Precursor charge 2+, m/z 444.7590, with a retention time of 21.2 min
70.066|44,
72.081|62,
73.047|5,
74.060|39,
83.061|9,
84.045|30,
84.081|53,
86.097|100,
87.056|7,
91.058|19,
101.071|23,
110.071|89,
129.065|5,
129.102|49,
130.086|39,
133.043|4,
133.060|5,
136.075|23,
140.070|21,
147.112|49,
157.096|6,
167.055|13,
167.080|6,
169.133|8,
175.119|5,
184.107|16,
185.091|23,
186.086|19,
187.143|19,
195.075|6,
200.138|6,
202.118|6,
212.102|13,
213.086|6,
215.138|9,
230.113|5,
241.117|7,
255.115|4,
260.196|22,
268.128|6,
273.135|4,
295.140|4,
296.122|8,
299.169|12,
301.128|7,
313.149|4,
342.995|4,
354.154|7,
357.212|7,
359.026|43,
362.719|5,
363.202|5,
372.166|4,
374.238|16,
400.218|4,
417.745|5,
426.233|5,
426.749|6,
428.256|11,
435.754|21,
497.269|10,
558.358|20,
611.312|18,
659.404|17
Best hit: QTTLANLK
Estimated confidence: 99%
Other possibilities: none
Elemental formula: C38H69N11O13
Calculated mass: 887.5076 Da
Precursor mass error: -4.7 ppm
Backbone bonds with an ion: 5 of 7
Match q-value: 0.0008
From protein: Small ribosomal subunit protein bS1 (rpsA, A0A0K2G782)
Ions assigned:
70.066|44 "none",
72.081|62 "none",
73.047|5 "none",
74.060|39 "imm. T",
83.061|9 "none",
84.045|30 "imm. Q-NH3",
84.081|53 "imm. K-NH3",
86.097|100 "imm. L/I",
87.056|7 "imm. N",
91.058|19 "none",
101.071|23 "a1",
110.071|89 "none",
129.065|5 "none",
129.102|49 "y1-H2O",
130.086|39 "y1-NH3",
133.043|4 "none",
133.060|5 "none",
136.075|23 "none",
140.070|21 "none",
147.112|49 "y1",
157.096|6 "none",
167.055|13 "none",
167.080|6 "none",
169.133|8 "none",
175.119|5 "none",
184.107|16 "none",
185.091|23 "none",
186.086|19 "none",
187.143|19 "none",
195.075|6 "none",
200.138|6 "none",
202.118|6 "a2",
212.102|13 "b2-H2O",
213.086|6 "b2-NH3",
215.138|9 "none",
230.113|5 "b2",
241.117|7 "none",
255.115|4 "none",
260.196|22 "y2",
268.128|6 "none",
273.135|4 "none",
295.140|4 "none",
296.122|8 "none",
299.169|12 "int. LAN",
301.128|7 "none",
313.149|4 "b3-H2O",
342.995|4 "none",
354.154|7 "none",
357.212|7 "y3-NH3",
359.026|43 "none",
362.719|5 "none",
363.202|5 "none",
372.166|4 "none",
374.238|16 "y3",
400.218|4 "int. TLAN",
417.745|5 "none",
426.233|5 "b4-H2O",
426.749|6 "none",
428.256|11 "none",
435.754|21 "p-H2O^2+",
497.269|10 "b5-H2O",
558.358|20 "y5",
611.312|18 "b6-H2O",
659.404|17 "y6"

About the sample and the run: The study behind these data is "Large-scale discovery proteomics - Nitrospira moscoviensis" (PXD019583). Taxonomy: Nitrospira moscoviensis. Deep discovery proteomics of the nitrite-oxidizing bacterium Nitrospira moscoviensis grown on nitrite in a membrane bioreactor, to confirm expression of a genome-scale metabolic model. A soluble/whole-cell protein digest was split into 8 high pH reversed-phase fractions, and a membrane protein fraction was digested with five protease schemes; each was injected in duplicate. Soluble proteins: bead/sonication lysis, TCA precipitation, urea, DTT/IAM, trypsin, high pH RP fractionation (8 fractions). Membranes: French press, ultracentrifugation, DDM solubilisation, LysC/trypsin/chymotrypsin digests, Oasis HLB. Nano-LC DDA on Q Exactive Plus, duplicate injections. Experimental condition: run type: fraction series; strain: M-1; genome: NZ_CP011801.1; material: cells; medium: NOB mineral salts medium with nitrite; setting: membrane bioreactor, steady state; extract: soluble protein fraction, high pH reversed-phase fractionated; fraction: high pH fraction 3. Digestion: trypsin.